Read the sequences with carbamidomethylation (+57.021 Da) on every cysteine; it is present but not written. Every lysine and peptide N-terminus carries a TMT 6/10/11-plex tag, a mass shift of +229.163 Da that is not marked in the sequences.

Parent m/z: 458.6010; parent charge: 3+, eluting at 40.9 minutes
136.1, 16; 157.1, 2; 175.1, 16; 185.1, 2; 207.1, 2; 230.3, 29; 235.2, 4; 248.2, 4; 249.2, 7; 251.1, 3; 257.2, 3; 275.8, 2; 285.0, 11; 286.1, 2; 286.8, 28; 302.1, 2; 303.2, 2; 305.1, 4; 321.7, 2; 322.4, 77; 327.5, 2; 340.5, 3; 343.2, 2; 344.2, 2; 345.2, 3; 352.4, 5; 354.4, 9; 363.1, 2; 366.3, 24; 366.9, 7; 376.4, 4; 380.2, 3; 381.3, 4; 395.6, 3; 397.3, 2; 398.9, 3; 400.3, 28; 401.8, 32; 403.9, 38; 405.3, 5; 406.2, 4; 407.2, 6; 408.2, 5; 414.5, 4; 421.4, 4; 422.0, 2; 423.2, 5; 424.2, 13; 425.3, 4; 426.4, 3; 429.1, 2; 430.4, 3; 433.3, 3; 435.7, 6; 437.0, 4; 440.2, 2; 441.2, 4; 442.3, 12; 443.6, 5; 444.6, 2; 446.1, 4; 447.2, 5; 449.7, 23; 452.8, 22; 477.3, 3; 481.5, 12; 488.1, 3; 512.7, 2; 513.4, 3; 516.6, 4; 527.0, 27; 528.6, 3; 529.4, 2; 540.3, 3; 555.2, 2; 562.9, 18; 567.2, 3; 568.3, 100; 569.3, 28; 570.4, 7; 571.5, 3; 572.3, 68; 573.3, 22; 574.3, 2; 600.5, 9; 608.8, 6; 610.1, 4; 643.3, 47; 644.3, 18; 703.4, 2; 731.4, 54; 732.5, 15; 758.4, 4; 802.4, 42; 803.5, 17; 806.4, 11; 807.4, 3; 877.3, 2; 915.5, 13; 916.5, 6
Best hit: IGPAYALHFR, probability 99%
Modified residues: only the fixed ones
Molecular formula: C63[13C]4H101N16[15N]O14
Calculated mass: 1372.7818 Da
Explained intensity: 73%
Cleavages seen: 8 of 9
Order not fixed by the main ion series: P3-A4
Ion assignments: 136.1 is immonium Y, 157.1 is y1-H2O, 175.1 is y1, 230.3 is y3 2+, 286.8 is y4 2+, 305.1 is y2-NH3, 322.4 is y5 2+, 343.2 is b1, 366.3 is b5 2+, 400.3 is b2, 401.8 is b6 2+, 403.9 is y6 2+, 441.2 is y3-H2O, 452.8 is prec-H2O 3+, 527.0 is b8 2+, 568.3 is b4, 569.3 is b4 M+1, 572.3 is y4, 573.3 is y4 M+1, 600.5 is b9 2+, 643.3 is y5, 644.3 is y5 M+1, 731.4 is b5, 732.5 is b5 M+1, 802.4 is b6, 803.5 is b6 M+1, 806.4 is y6, 807.4 is y6 M+1, 915.5 is b7, 916.5 is b7 M+1

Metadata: The biological material was derived from Homo sapiens. Experimental condition: material: cells (streptavidin-enriched proximity-labeled proteins); genotype: doxycycline-inducible AT1R-APEX overexpression; extract: biotin-streptavidin enrichment; method: TMT multiplexed labeling, Orbitrap. Digestion protease: trypsin. Fragmentation technique: CID. Fragment masses are of low resolution, good to about 0.5 m/z.